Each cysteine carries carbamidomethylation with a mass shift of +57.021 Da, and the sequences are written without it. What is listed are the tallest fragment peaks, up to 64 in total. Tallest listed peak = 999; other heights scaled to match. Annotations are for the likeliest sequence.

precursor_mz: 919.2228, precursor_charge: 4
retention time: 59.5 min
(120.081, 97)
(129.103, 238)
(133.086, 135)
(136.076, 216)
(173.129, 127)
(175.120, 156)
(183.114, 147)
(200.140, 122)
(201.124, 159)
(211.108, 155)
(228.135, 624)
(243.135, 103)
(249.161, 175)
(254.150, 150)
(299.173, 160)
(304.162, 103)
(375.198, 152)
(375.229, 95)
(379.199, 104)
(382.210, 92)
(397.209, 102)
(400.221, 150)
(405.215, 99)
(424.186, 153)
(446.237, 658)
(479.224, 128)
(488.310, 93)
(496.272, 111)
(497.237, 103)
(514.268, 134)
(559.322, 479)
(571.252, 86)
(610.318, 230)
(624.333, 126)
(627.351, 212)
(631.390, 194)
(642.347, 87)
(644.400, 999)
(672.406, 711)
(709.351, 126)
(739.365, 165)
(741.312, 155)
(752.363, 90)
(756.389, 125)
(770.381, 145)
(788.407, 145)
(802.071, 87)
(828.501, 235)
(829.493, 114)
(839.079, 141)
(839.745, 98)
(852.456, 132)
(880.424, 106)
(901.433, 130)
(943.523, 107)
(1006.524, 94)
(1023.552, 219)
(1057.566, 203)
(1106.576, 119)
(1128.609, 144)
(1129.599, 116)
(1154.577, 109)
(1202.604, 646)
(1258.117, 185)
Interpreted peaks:
136.076	Imm-Y
175.120	y(1)
299.173	int. LAN
304.162	y(2)
375.198	y(3)
405.215	int. LYQ
446.237	y(4)
559.322	y(5)
672.406	y(6)
828.501	y(8)
943.523	y(9)
1057.566	y(10)
1128.609	y(11)
Top hit: [+42.0106]-GRLYQVEYAMEAIGHAGTCLGILANDGVLLAAER, 90%
Modifications: acetylation on the N-terminus
Protein: Proteasome subunit alpha type-4 (PSMA4, P25789)
Location: 16-49
Species: Homo sapiens
Measured neutral mass: 3672.862 Da

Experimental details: The sample was obtained from Homo sapiens. The fragments were produced by HCD.